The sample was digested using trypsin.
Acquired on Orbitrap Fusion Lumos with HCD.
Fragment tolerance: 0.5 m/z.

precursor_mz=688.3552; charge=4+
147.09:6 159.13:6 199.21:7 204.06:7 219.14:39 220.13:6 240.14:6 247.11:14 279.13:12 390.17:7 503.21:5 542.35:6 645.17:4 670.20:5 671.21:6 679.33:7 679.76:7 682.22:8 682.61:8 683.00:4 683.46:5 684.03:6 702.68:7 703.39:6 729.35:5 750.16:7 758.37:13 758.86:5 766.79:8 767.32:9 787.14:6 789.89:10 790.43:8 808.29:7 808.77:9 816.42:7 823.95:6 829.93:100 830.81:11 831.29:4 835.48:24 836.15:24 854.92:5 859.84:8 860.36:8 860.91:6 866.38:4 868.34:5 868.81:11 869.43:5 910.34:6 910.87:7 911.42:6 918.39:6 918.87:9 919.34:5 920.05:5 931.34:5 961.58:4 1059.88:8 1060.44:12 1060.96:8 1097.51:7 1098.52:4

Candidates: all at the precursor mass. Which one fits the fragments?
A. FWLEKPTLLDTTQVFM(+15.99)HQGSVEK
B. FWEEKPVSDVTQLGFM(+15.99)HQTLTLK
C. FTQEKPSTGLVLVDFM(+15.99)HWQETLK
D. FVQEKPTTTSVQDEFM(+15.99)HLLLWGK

FVQEKPTTTSVQDEFM(+15.99)HLLLWGK, choice D.

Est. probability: 99%
Identified fragments:
  219.14 a2
  835.48 y21+++
  247.11 b2
  758.37 y12-NH3++ or y12-H2O++
  1060.44 y18++
  868.81 y22+++ or b22+++
  767.32 y12++
  816.42 y13++
  390.17 y3
  204.06 y2
  147.09 y1
  159.13 imm W
  503.21 y4
  931.34 b8
  869.43 b15++
  866.38 y7